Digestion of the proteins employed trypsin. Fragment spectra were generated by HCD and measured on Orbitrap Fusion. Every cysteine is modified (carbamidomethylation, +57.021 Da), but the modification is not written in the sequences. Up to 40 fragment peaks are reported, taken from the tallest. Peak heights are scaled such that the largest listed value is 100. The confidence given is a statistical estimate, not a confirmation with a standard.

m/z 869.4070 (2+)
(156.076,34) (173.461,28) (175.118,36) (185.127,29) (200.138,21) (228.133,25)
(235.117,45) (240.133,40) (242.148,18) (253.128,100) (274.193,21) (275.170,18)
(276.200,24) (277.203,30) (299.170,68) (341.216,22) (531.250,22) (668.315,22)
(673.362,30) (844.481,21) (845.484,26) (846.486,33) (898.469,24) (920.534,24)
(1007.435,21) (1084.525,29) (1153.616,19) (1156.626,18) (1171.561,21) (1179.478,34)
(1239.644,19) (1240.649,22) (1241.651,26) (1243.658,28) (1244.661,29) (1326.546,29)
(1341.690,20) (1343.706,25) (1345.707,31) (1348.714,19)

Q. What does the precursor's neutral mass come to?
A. 1736.799 Da; that is (m/z − 1.00728) times 2.

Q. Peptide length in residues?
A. The peptide is 15 residues long.

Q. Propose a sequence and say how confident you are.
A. ALNIFGDHSDVYACR [near certain]

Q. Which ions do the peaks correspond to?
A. y1+ (175.118) | y5+ (668.315) | y8+ (1007.435) | y10+ (1179.478) | y11+ (1326.546) | b2+ (185.127) | b3+ (299.170) | internal-LNI (341.216)